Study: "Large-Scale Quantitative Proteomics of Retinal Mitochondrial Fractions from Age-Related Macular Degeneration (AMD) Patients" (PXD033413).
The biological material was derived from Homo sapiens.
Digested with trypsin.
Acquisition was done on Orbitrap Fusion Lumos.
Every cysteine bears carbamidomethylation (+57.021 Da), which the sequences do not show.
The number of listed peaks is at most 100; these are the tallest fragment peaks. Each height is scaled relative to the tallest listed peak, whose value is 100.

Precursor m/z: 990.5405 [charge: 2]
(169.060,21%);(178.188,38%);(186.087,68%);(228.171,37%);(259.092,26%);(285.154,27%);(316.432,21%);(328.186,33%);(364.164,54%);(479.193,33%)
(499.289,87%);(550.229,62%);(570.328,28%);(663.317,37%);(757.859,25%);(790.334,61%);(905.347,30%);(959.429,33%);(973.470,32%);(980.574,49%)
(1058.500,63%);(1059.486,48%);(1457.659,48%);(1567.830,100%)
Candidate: GQVKPSTSSQPILSAPGPTK
How sure: 0.90
Mods: none
Chemical formula: C86H146N24O29
Bonds covered: 6 of 19
Protein match: E3 ubiquitin-protein ligase HECTD1 (HECTD1, Q9ULT8)
Position in protein: 733-752
Measured neutral mass: 1979.066 Da
Residues the ladder does not order: G1-Q2, P5-Q10, P11-S14, P16-K20
Ion assignments:
169.060	b2-NH3+
186.087	b2+
285.154	b3+
328.186	y3-NH3+
499.289	y5+
570.328	y6+
980.574	y10+
1567.830	y16+